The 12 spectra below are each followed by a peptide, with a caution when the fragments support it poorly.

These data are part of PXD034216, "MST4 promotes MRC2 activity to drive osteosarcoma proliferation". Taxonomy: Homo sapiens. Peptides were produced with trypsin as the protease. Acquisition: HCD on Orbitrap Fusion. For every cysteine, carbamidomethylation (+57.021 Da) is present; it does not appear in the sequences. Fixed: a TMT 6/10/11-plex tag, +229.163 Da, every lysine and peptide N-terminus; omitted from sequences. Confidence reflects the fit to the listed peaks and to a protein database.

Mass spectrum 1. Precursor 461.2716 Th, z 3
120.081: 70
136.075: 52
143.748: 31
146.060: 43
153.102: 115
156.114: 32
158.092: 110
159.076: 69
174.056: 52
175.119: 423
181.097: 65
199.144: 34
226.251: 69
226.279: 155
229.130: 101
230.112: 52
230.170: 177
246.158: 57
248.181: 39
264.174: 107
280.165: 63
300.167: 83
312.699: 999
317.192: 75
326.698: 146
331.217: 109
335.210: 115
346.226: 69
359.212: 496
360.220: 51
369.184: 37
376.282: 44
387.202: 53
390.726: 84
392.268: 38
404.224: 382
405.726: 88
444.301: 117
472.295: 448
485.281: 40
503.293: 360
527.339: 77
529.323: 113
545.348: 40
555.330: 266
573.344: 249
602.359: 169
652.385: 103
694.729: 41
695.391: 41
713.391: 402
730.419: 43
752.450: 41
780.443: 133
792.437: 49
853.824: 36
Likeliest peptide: no reliable match

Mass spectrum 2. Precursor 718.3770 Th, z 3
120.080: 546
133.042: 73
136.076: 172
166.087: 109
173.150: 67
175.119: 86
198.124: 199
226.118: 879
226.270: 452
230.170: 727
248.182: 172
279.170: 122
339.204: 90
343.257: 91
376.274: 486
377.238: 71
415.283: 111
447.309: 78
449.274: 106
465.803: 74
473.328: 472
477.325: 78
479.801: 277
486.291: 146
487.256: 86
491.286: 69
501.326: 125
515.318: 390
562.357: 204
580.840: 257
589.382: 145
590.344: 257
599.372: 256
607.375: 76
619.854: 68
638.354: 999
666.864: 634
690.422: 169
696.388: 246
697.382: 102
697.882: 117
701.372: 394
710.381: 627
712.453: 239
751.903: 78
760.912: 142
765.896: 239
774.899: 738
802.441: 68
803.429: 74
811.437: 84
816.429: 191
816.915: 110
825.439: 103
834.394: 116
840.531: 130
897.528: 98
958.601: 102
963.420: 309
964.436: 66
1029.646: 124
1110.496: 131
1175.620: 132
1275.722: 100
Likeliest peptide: KIEEAMDGSETPQLF
Confidence in the match: very high
Assignments: 120.08 (imm(F)) | 166.09 (y1) | 198.12 (internal PQ-28) | 226.12 (internal PQ) | 230.17 (tag ion) | 279.17 (y2) | 339.20 (internal PQL) | 415.28 (b3(2+)) | 479.80 (b4(2+)) | 487.26 (y4-17) | 515.32 (b5(2+)) | 580.84 (b6(2+)) | 638.35 (b7(2+)) | 666.86 (b8(2+)) | 701.37 (b9-18(2+)) | 710.38 (b9(2+)) | 765.90 (b10-18(2+)) | 774.90 (b10(2+)) | 816.43 (b11-18(2+)) | 816.92 (b11-17(2+)) | 825.44 (b11(2+)) | 958.60 (b4) | 1029.65 (b5) | 1275.72 (b7)

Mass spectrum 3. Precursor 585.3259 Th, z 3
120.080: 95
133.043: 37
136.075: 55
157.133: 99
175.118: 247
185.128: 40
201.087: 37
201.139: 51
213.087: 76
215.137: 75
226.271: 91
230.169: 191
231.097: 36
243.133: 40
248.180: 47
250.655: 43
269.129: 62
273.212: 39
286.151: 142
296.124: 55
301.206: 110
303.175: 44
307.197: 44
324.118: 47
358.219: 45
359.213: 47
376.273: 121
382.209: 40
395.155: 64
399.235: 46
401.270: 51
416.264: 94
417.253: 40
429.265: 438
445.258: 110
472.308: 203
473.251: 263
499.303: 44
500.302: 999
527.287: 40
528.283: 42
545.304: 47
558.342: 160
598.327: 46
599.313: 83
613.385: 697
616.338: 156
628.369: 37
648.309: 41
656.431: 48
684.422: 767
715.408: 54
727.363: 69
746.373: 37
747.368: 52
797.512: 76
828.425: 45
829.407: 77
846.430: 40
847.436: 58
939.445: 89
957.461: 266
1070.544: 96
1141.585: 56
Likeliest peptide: AQALAIE[-18.0106]TEAELQR
Confidence in the match: low
Could also be: AQALAIET[-18.0106]EAELQR - very low; AQALAIETE[-18.0106]AELQR - very low
Assignments under the best match: 157.13 (internal AL-28) | 175.12 (y1) | 185.13 (internal AL) | 201.09 (internal EA) | 213.09 (internal E[-18.0106]T) | 215.14 (internal EL-28) | 230.17 (tag ion) | 231.10 (internal TE) | 243.13 (internal EL) | 273.21 (a1) | 286.15 (y2-17) | 301.21 (b1) | 303.18 (y2) | 399.24 (y3-17) | 401.27 (a2) | 416.26 (y3) | 429.27 (b2) | 472.31 (a3) | 500.30 (b3) | 527.29 (y4-18) | 545.30 (y4) | 598.33 (y5-18) | 599.31 (y5-17) | 613.39 (b4) | 616.34 (y5) | 656.43 (a5) | 684.42 (b5) | 797.51 (b6) | 828.43 (y7-18) | 829.41 (y7-17) | 846.43 (y7) | 939.45 (y8-18) | 957.46 (y8) | 1070.54 (y9) | 1141.59 (y10)

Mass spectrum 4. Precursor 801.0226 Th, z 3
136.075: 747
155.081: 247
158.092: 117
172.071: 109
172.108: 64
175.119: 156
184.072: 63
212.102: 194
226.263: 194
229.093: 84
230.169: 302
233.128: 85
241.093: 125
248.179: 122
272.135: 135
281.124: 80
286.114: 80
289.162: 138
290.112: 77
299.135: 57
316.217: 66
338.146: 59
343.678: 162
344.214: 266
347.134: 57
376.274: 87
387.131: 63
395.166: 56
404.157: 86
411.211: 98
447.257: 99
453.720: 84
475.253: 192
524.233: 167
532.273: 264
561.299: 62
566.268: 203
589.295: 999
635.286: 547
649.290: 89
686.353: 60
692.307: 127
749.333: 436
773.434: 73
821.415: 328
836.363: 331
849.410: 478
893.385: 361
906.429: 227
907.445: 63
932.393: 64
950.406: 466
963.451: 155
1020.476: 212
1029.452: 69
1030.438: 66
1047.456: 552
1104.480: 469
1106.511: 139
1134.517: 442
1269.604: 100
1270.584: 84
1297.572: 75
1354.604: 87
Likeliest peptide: NMGGPYGGGNYGPGGSGGS[-18.0106]GGYGGR
Confidence in the match: high
Assignments: 136.08 (imm(Y)) | 155.08 (internal GP) | 158.09 (y1-17) | 172.07 (internal GN) | 175.12 (y1) | 184.07 (internal GGS[-18.0106]) | 212.10 (internal GGP) | 229.09 (internal GGN) | 230.17 (tag ion) | 241.09 (internal GGS[-18.0106]G) | 272.14 (y3-17) | 286.11 (internal GGGN) | 289.16 (y3) | 299.14 (internal PGGS) | 316.22 (a1) | 338.15 (y8-17(2+)) | 344.21 (b1) | 347.13 (internal S[-18.0106]GGY) | 447.26 (a2) | 475.25 (b2) | 524.23 (y13(2+)) | 532.27 (b3) | 561.30 (a4) | 566.27 (y6) | 589.30 (b4) | 635.29 (y7) | 686.35 (b5) | 692.31 (y8) | 749.33 (y9) | 821.42 (a6) | 836.36 (y10) | 849.41 (b6) | 893.39 (y11) | 906.43 (b7) | 932.39 (y12-18) | 950.41 (y12) | 963.45 (b8) | 1020.48 (b9) | 1029.45 (y13-18) | 1030.44 (y13-17) | 1047.46 (y13) | 1104.48 (y14) | 1134.52 (b10) | 1297.57 (b11) | 1354.60 (b12)

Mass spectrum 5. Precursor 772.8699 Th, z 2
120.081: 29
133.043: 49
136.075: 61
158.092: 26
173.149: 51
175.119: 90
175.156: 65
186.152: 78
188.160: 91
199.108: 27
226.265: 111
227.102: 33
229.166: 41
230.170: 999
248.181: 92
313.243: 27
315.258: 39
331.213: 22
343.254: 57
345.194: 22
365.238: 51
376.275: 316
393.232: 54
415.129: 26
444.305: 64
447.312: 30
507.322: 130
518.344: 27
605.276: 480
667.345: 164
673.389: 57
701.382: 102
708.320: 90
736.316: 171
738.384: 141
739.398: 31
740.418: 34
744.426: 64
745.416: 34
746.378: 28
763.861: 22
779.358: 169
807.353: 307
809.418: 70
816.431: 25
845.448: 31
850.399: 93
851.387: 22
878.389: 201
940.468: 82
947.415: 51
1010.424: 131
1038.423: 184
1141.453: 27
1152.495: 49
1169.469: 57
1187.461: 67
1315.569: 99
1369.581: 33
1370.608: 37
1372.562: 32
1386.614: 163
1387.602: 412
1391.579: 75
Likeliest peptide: YD[-18.0106]DMAACMK
Confidence in the match: low
Could also be: YDD[-18.0106]MAACMK - low
Assignments under the best match: 133.04 (imm(C(cam))) | 136.08 (imm(Y)) | 230.17 (tag ion) | 365.24 (a1) | 376.28 (y1) | 393.23 (b1) | 415.13 (internal D[-18.0106]DMA) | 507.32 (y2) | 605.28 (b3) | 667.35 (y3) | 708.32 (a4) | 736.32 (b4) | 738.38 (y4) | 763.86 (precursor-18(2+)) | 779.36 (a5) | 807.35 (b5) | 809.42 (y5) | 850.40 (a6) | 878.39 (b6) | 940.47 (y6) | 1010.42 (a7) | 1038.42 (b7) | 1152.50 (y8) | 1169.47 (b8)

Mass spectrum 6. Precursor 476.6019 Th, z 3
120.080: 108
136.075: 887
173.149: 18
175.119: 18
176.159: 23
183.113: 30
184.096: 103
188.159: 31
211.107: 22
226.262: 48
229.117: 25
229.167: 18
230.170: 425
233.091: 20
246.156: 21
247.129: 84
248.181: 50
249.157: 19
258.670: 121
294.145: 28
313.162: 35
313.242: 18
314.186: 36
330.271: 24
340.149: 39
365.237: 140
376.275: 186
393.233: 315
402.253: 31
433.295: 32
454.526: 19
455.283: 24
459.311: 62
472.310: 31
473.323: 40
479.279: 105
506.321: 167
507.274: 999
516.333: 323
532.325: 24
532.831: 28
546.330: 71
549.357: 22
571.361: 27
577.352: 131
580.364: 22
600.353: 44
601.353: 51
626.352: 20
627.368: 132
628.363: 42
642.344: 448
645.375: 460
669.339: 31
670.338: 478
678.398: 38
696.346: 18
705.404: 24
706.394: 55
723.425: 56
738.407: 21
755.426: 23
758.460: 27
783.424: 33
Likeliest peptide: YNYIEGT[-18.0106]K
Confidence in the match: high
Assignments: 136.08 (imm(Y)) | 230.17 (tag ion) | 258.67 (y3(2+)) | 314.19 (y4-18(2+)) | 365.24 (a1) | 376.28 (y1) | 393.23 (b1) | 459.31 (y2) | 479.28 (a2) | 507.27 (b2) | 516.33 (y3) | 627.37 (y4-18) | 642.34 (a3) | 645.38 (y4) | 670.34 (b3) | 755.43 (a4) | 758.46 (y5) | 783.42 (b4)

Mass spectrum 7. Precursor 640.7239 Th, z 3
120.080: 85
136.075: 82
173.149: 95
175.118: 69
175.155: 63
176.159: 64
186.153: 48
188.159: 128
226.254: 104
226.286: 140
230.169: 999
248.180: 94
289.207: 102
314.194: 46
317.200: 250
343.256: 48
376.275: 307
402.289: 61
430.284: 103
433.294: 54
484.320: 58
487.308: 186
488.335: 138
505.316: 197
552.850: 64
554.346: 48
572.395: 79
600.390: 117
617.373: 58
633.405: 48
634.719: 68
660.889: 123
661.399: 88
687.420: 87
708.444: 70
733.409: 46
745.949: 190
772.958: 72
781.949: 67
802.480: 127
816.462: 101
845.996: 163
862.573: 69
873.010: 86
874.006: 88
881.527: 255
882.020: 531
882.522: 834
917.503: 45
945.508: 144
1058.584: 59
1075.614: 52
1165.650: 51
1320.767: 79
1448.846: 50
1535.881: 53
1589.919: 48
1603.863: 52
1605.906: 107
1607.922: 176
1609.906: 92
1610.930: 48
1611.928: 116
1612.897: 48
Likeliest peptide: SLGISEELKEK
Confidence in the match: very high
Assignments: 230.17 (tag ion) | 289.21 (a1) | 317.20 (b1) | 376.28 (y1) | 402.29 (a2) | 430.28 (b2) | 487.31 (b3) | 488.34 (y4(2+)) | 505.32 (y2) | 552.85 (y5(2+)) | 572.40 (a4) | 600.39 (b4) | 617.37 (y6(2+)) | 634.72 (precursor-18(3+)) | 660.89 (y7(2+)) | 687.42 (b5) | 745.95 (y9(2+)) | 772.96 (b10(2+)) | 802.48 (y10(2+)) | 816.46 (b6) | 862.57 (y3) | 917.50 (a7) | 945.51 (b7) | 1058.58 (b8) | 1320.77 (y7)

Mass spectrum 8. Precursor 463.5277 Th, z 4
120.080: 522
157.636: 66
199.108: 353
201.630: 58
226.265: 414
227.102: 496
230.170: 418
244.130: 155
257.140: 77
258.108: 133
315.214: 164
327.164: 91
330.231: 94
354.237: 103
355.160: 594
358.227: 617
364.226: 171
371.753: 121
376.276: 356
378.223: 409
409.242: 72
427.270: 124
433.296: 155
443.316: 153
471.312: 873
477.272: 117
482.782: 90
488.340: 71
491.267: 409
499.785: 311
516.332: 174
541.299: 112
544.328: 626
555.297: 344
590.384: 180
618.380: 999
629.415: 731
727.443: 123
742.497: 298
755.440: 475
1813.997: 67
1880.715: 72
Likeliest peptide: QLFHPEQLIT[-18.0106]GK
Confidence in the match: low
Could also be: QIFHPEQLIT[-18.0106]GK - very low
Assignments under the best match: 120.08 (imm(F)) | 199.11 (internal PE-28) | 227.10 (internal PE) | 230.17 (tag ion) | 258.11 (internal EQ) | 315.21 (y4(2+)) | 330.23 (a1) | 355.16 (internal PEQ) | 358.23 (b1) | 371.75 (y5(2+)) | 376.28 (y1) | 378.22 (b4(2+)) | 427.27 (y6-17(2+)) | 433.30 (y2) | 443.32 (a2) | 471.31 (b2) | 491.27 (b6(2+)) | 516.33 (y3) | 555.30 (b7(2+)) | 590.38 (a3) | 618.38 (b3) | 629.42 (y4) | 727.44 (a4) | 742.50 (y5) | 755.44 (b4)

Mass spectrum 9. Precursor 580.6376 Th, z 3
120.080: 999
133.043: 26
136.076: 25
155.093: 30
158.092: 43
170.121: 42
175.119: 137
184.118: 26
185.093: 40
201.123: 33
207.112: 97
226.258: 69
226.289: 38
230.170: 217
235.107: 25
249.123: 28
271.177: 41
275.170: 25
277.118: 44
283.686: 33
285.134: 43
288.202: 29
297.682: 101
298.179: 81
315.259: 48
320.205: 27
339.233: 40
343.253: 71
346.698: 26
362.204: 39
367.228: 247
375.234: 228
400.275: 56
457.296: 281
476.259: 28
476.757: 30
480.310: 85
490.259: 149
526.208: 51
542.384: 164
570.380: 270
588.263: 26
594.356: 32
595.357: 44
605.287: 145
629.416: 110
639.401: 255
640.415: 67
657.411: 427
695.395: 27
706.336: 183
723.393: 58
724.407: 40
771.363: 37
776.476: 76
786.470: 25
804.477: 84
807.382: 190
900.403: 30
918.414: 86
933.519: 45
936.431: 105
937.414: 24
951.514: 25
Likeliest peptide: IGGLSFETTDDSLR
Confidence in the match: very high
Assignments: 120.08 (imm(F)) | 158.09 (y1-17) | 175.12 (y1) | 201.12 (internal LS) | 207.11 (internal SF-28) | 230.17 (tag ion) | 235.11 (internal SF) | 249.12 (internal FE-28) | 271.18 (y2-17) | 277.12 (internal FE) | 288.20 (y2) | 315.26 (a1) | 343.25 (b1) | 375.23 (y3) | 400.28 (b2) | 457.30 (b3) | 490.26 (y4) | 542.38 (a4) | 570.38 (b4) | 588.26 (y5-17) | 605.29 (y5) | 629.42 (a5) | 639.40 (b5-18) | 657.41 (b5) | 706.34 (y6) | 786.47 (b6-18) | 804.48 (b6) | 807.38 (y7) | 918.41 (y8-18) | 933.52 (b7) | 936.43 (y8)

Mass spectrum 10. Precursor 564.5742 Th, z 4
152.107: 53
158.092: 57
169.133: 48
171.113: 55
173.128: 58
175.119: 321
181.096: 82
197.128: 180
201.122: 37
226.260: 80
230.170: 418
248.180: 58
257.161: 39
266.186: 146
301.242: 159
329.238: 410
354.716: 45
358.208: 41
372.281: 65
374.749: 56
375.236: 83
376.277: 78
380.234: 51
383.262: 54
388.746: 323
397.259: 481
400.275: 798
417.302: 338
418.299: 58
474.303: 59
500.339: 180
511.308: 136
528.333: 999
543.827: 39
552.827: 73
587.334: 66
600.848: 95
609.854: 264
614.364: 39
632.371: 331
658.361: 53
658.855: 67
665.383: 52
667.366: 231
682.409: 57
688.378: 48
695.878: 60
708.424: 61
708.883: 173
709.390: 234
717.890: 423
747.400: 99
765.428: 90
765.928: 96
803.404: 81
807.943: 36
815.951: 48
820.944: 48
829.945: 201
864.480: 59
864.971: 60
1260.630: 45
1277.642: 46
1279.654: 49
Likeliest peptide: VAQPT[-18.0106]ITDNKDGTVTVR
Confidence in the match: low
Could also be: VAQPTIT[-18.0106]DNKDGTVTVR - very low; VAQPTITD[-18.0106]NKDGTVTVR - very low
Assignments under the best match: 158.09 (y1-17) | 169.13 (internal T[-18.0106]I-28) | 173.13 (internal TV-28) | 175.12 (y1) | 181.10 (internal PT[-18.0106]) | 197.13 (internal T[-18.0106]I) | 201.12 (internal TV) | 230.17 (tag ion) | 257.16 (y2-17) | 301.24 (a1) | 329.24 (b1) | 358.21 (y3-17) | 372.28 (a2) | 375.24 (y3) | 400.28 (b2) | 474.30 (y4) | 500.34 (a3) | 511.31 (b3-17) | 528.33 (b3) | 543.83 (y8-18(2+)) | 552.83 (y8(2+)) | 587.33 (internal DNK) | 600.85 (y9-18(2+)) | 609.85 (y9(2+)) | 614.36 (y6-18) | 632.37 (y6) | 658.36 (y10-18(2+)) | 658.86 (y10-17(2+)) | 667.37 (y10(2+)) | 688.38 (internal TDNK) | 708.42 (b5) | 708.88 (y11-18(2+)) | 709.39 (y11-18(2+) isotope) | 717.89 (y11(2+)) | 747.40 (y7) | 765.43 (y12-18(2+)) | 765.93 (y12-18(2+) isotope) | 815.95 (y13(2+)) | 864.48 (y14(2+))

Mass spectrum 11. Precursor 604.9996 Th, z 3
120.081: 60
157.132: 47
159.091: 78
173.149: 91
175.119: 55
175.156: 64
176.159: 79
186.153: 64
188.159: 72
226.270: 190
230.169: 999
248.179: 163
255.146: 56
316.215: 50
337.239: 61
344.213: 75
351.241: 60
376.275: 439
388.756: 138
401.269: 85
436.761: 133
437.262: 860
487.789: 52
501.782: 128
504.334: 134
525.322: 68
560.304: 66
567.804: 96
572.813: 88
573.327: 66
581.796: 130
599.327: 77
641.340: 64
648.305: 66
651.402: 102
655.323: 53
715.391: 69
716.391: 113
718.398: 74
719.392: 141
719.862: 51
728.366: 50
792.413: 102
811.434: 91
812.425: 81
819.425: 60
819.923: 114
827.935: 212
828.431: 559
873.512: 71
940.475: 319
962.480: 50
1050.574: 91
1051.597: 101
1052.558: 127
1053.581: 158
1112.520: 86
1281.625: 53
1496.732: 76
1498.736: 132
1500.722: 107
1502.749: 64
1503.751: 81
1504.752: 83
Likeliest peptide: NKGN[+0.9840]ECFQK
Confidence in the match: very high
Assignments: 120.08 (imm(F)) | 230.17 (tag ion) | 316.22 (a1) | 344.21 (b1) | 351.24 (b2(2+)) | 376.28 (y1) | 437.26 (b4(2+)) | 501.78 (b5(2+)) | 504.33 (y2) | 581.80 (b6(2+)) | 599.33 (precursor-17(3+)) | 651.40 (y3) | 811.43 (y4) | 873.51 (b4) | 940.48 (y5) | 1112.52 (y7)

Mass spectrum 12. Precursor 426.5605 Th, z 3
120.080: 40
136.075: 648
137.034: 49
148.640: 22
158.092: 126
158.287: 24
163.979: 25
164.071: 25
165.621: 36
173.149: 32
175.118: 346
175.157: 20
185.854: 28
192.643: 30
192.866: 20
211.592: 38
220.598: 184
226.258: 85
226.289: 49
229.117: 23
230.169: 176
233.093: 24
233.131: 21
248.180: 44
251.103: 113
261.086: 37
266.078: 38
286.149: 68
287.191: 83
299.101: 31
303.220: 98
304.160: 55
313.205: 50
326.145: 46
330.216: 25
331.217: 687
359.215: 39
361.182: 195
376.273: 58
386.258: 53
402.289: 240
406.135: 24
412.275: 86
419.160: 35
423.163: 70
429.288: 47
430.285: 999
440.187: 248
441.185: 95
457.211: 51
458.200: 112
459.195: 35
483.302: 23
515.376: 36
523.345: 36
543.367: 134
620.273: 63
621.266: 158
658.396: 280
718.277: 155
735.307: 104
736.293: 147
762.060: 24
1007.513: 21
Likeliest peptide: unidentified